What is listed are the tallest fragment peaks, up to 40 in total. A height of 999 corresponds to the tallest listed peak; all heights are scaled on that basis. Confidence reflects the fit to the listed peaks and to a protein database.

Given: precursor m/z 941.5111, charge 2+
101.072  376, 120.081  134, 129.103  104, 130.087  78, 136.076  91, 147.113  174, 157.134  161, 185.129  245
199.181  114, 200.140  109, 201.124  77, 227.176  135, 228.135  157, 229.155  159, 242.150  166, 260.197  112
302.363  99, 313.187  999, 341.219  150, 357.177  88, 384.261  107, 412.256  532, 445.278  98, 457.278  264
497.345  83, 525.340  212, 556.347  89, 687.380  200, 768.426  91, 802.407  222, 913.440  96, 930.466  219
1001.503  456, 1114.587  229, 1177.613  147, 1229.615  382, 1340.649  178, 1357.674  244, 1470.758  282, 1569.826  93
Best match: ALQVLQDLAQDNQNAIK
Certainty: secure
Modifications: none
Formula: C80H136N24O28
Calculated mass: 1880.9956 Da
Mass error: +6.4 ppm
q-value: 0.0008
Residues whose order the peaks leave open: A1-L2, N12-Q13, N14-A15
Peaks accounted for: 313.187 = b3, 412.256 = b4, 1001.503 = y9, 1229.615 = y11, 101.072 = immonium Q, 1470.758 = y13, 185.129 = b2, 1357.674 = y12, 1114.587 = y10, 802.407 = y7, 930.466 = y8, 525.340 = b5, 687.380 = y6, 1340.649 = y12-NH3, 147.113 = y1, 242.150 = int(LQ), 157.134 = a2, 228.135 = int(QV), 341.219 = int(LQV), 1177.613 = b11-H2O, 260.197 = y2, 200.140 = int(QV-CO), 384.261 = a4, 129.103 = y1-H2O, 445.278 = y4, 913.440 = y8-NH3, 1569.826 = y14, 768.426 = b7, 357.177 = int(LQD), 497.345 = a5, 130.087 = y1-NH3

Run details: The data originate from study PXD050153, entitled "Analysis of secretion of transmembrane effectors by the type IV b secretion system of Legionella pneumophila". The origin of the sample is Legionella pneumophila. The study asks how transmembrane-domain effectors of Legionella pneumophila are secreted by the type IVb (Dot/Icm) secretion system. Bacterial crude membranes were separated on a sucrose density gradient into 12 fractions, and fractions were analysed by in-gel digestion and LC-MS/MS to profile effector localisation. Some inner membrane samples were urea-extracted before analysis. The proteins were cleaved with trypsin. Measured on Q Exactive (HCD).